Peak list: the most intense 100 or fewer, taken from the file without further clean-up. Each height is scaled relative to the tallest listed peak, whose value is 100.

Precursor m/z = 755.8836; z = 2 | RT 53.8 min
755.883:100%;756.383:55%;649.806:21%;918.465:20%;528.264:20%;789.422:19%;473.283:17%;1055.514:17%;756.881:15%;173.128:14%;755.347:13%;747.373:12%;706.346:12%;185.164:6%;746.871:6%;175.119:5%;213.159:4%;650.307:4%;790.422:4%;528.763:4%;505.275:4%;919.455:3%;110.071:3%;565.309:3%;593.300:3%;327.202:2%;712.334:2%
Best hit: VLNEHEGNISATAR [0.99]
Error: -0.6 ppm
Share of listed intensity explained: 87%
Cleavages seen: 8 of 13
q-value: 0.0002
Species: Pseudomonas putida
Neutral mass: 1509.753 Da
Residues whose order the peaks leave open: G7-I9, S10-A13
Identified fragments: 175.12 -> y1 | 505.28 -> y5 | 789.42 -> y8 | 918.47 -> y9 | 1055.51 -> y10 | 528.26 -> y10++ | 649.81 -> y12++ | 706.35 -> y13++ | 213.16 -> b2 | 327.20 -> b3 | 593.30 -> b5 | 185.16 -> a2 | 565.31 -> a5 | 746.87 -> parent-H2O++ | 747.37 -> parent-NH3++ | 755.88 -> parent++ | 110.07 -> imm(H) | 528.76 -> y10++ iso1 | 650.31 -> y12++ iso1 | 756.38 -> parent++ iso1 | 756.88 -> parent++ iso2 | 790.42 -> y8 iso1

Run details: Derived from Pseudomonas putida KT2440. Digest: trypsin. Data were collected on LTQ Orbitrap XL.